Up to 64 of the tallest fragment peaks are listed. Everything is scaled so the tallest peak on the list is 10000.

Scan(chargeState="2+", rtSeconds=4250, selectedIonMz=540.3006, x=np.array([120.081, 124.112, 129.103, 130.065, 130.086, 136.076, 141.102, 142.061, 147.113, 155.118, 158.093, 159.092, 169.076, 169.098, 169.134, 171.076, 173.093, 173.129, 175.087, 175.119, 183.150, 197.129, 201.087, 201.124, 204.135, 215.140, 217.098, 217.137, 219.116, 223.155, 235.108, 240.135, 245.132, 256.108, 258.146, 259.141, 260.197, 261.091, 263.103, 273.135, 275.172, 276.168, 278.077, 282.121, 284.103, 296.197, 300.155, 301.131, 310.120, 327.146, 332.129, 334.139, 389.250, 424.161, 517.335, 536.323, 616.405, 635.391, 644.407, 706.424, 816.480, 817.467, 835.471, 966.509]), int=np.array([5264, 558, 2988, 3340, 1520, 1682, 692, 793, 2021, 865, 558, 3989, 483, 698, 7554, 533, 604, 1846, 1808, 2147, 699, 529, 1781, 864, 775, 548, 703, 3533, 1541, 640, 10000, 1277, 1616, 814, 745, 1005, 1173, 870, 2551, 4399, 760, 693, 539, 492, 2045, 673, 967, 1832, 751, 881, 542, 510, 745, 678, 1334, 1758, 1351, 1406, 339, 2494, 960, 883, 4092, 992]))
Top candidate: LMEAVFLTR
P(correct): 99%
Elemental formula: C49H82N12O13S | Calculated mass: 1078.5845 Da | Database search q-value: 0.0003 | Protein match: Probable cytosol aminopeptidase (pepA, Q73QZ3) | Residues: 155-163 | Protein's organism: Treponema denticola | Order not fixed by the main ion series: none
Matched peaks:
* 120.081 = Imm-F
* 158.093 = y1-NH3
* 175.119 = y1
* 217.137 = a2
* 245.132 = b2
* 259.141 = y2-NH3
* 276.168 = y2
* 300.155 = EAV internal
* 332.129 = MEA internal
* 389.250 = y3
* 536.323 = y4
* 635.391 = y5
* 706.424 = y6
* 817.467 = y7-H2O
* 835.471 = y7
* 966.509 = y8

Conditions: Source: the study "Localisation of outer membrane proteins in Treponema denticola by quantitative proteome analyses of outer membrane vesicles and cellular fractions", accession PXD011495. Sample source (organism): Treponema denticola ATCC 35405. Recorded for this sample: strain: ATCC 35405. Peptides were produced with trypsin as the protease. The spectra come from Q Exactive, and fragmentation was by HCD.